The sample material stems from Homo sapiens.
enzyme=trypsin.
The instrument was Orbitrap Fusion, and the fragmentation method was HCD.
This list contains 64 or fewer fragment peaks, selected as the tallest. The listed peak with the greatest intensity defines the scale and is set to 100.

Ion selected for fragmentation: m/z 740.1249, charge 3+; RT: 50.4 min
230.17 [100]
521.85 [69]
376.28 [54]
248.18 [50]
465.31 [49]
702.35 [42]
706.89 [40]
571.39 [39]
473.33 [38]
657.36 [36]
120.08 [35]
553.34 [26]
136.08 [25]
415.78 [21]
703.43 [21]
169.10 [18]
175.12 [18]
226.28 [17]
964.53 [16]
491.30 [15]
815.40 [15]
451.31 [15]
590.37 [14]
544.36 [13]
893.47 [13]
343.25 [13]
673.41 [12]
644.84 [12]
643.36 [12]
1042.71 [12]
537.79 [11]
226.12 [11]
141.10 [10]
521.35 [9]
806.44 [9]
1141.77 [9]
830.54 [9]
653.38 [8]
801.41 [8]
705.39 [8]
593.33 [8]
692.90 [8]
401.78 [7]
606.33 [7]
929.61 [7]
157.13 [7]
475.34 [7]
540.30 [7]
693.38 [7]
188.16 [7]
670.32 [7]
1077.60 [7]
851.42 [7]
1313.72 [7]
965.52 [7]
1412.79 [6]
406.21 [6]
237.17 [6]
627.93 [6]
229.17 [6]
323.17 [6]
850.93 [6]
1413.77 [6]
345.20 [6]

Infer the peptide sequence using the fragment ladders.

Precursor m/z 740.1249, charge 3+, neutral mass 2217.353 Da.

y series, reading in from the C-terminus, initial value water plus a proton (19.018):
y1 376.28: +357.26 = K(+229.16)
y2 491.30: +115.02 = D
y3 590.37: +99.07 = V
y4 705.39: +115.02 = D
y5 806.44: +101.05 = T
y6 893.47: +87.03 = S
y7 964.53: +71.06 = A
y8 1077.60: +113.07 = L/I
From the last y ion to the intact peptide (MH+): 1140.76 = an open gap

b ions in order from the N-terminus, measured from a proton (1.007):
b(n) 830.54: +829.53 = an open gap
b(n) 929.61: +99.07 = V
b(n) 1141.77: +212.16 = maybe L/I + V; order not shown

Reading, N- to C-terminus: [829.53]V[212.16]LASTDVDK(tmt) (unresolved stretches are given as masses). I and L are not distinguished.

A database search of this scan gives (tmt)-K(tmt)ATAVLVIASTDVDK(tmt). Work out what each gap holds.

829.53 Da is (tmt)-K(tmt)ATA, whose residues add up to 829.543.
212.16 Da is LV, whose residues add up to 212.152.
Calculated mass 2217.355 Da; observed 2217.353 Da.

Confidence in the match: confident
Annotated peaks:
- intact tag, 230.17
- y1, 376.28
- b4²⁺, 415.78
- b5²⁺, 465.31
- y2, 491.30
- b6²⁺, 521.85
- b7²⁺, 571.39
- y3, 590.37
- b8²⁺, 627.93
- y4, 705.39
- y5, 806.44
- b4, 830.54
- y6, 893.47
- b5, 929.61
- y7, 964.53
- b6, 1042.71
- y8, 1077.60
- b7, 1141.77